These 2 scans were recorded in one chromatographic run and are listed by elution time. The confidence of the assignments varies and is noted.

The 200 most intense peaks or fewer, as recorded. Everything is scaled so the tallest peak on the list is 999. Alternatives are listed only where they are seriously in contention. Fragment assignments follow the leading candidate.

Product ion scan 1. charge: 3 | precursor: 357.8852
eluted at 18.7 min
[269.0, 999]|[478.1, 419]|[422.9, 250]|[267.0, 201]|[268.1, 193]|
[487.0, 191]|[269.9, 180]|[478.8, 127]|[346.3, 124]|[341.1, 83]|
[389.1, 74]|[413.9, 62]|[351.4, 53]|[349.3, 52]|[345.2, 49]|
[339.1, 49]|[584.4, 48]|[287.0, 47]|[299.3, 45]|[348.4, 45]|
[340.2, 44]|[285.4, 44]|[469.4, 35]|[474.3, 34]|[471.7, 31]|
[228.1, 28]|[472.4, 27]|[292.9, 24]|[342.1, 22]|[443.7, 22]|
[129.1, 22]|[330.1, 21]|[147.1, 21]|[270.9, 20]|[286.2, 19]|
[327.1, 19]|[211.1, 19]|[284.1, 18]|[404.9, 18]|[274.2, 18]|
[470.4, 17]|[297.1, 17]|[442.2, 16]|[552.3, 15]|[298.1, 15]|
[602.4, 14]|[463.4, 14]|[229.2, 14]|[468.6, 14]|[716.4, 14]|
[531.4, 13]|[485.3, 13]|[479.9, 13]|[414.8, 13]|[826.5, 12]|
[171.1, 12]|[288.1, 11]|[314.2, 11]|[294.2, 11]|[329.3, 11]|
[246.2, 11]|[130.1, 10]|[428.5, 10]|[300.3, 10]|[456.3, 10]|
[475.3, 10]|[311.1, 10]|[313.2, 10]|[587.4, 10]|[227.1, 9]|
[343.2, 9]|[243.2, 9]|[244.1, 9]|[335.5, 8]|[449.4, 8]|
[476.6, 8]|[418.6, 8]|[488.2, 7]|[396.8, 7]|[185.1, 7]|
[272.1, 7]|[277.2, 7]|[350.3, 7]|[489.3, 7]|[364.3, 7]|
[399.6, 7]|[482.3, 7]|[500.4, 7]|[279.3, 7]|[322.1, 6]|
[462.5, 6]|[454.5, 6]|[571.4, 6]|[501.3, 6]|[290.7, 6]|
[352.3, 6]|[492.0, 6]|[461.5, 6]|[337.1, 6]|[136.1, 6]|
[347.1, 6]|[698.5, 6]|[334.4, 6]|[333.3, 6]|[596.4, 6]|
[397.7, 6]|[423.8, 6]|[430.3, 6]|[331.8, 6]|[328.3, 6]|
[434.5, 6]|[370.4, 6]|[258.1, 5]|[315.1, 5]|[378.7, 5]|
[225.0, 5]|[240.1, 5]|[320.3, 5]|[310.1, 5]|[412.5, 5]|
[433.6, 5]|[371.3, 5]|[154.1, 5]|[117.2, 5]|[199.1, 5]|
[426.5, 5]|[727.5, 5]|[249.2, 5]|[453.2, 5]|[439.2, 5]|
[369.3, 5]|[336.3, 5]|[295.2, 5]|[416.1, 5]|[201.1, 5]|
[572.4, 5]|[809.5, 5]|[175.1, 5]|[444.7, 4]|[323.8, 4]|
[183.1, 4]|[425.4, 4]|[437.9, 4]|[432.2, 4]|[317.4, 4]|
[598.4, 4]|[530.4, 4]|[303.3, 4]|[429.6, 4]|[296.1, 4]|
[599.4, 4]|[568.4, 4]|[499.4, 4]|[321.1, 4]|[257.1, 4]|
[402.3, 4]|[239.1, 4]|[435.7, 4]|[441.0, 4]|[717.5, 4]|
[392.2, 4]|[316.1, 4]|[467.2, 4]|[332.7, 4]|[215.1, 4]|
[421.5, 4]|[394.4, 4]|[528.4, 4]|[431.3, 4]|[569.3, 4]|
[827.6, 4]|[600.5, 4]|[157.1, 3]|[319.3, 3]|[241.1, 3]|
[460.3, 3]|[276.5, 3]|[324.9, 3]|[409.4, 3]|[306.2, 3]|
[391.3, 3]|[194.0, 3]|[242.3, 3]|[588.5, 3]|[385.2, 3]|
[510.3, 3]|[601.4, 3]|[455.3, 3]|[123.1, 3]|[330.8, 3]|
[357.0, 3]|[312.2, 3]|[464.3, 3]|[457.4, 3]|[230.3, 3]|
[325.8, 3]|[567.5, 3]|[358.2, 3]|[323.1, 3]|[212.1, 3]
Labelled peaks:
- y8-18(2+) or y8-17(2+), 478.1
- y7(2+), 422.9
- y8(2+), 487.0
- y3, 345.2
- y4, 474.3
- y1-18, 129.1
- y1, 147.1
- y4+i, 475.3
Candidate: VQKELEVVK (prob. 99%)
Elemental formula: C48H86N12O15
Calculated mass: 1070.6336 Da
Order taken from the database: K3-L5

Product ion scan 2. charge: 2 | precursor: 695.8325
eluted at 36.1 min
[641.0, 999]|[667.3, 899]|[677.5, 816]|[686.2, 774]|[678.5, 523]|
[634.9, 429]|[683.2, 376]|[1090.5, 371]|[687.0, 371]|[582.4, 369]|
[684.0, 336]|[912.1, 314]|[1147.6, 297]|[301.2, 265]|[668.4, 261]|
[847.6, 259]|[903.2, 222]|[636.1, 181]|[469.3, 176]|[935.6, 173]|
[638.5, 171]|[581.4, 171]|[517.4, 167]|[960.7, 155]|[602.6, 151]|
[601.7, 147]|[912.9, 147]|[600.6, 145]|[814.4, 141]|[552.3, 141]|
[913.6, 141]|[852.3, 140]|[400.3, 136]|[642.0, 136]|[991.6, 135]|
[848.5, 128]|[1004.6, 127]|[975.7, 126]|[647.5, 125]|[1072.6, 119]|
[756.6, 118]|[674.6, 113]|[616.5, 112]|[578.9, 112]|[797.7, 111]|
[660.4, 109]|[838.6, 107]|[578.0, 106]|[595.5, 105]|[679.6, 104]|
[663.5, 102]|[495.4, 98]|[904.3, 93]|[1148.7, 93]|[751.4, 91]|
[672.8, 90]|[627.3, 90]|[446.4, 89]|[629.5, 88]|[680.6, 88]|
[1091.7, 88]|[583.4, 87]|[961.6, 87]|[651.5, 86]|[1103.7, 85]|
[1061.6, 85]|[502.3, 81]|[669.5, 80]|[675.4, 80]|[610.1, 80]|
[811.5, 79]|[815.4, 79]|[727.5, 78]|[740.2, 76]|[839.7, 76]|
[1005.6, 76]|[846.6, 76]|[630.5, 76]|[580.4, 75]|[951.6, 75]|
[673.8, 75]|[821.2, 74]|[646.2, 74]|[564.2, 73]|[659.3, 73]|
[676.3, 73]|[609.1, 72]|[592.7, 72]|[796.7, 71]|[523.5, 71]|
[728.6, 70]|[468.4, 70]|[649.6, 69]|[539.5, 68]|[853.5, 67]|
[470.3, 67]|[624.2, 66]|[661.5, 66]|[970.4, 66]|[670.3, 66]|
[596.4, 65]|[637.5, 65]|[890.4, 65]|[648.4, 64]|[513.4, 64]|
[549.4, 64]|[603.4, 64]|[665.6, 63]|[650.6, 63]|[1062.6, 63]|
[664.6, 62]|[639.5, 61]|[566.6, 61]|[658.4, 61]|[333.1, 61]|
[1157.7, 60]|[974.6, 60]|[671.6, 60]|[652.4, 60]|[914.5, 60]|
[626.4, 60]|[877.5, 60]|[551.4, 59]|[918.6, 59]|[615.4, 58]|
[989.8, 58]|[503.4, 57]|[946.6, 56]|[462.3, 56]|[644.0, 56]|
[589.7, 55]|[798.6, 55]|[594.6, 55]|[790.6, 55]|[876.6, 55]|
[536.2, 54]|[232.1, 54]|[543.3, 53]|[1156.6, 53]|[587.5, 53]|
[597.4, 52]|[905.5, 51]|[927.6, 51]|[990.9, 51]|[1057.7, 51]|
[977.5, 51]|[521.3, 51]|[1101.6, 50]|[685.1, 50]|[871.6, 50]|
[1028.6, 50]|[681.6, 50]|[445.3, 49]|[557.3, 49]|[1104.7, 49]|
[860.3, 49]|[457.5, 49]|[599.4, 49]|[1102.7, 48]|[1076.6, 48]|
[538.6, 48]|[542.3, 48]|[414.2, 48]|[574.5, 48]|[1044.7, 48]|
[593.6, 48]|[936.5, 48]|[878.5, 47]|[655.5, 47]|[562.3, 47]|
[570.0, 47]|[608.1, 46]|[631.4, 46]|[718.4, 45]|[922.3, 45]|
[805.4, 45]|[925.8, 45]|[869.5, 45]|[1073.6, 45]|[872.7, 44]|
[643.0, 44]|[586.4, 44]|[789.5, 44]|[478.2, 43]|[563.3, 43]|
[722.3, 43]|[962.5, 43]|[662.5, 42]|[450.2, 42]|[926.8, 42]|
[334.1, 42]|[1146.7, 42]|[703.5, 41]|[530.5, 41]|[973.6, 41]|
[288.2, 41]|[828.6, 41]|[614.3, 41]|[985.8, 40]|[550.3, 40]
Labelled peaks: -
Candidate: no peptide assigned

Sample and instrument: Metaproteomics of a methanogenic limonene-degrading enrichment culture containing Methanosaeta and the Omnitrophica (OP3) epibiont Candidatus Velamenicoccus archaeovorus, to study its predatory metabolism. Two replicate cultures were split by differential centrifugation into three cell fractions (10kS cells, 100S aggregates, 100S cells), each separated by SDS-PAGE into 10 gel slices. Differential ultracentrifugation (10 000 S and 100 S), protein extraction, SDS-PAGE with 10 slices per lane, in-gel trypsin digestion, C18 ZipTip cleanup, Easy-nLC II nano-HPLC with LTQ Orbitrap Velos MS/MS. Experimental condition: run type: fraction series; organism: Methanosaeta and Candidatus Velamenicoccus archaeovorus (enrichment culture); material: cells; medium: methanogenic medium with limonene as carbon source; extract: 10 000 S pellet (10kS cells); fraction: gel slice 10. Digestion was done with trypsin. Spectra from LTQ Orbitrap Velos, fragmentation method CID. MS2 resolution: low (0.5 m/z tolerance).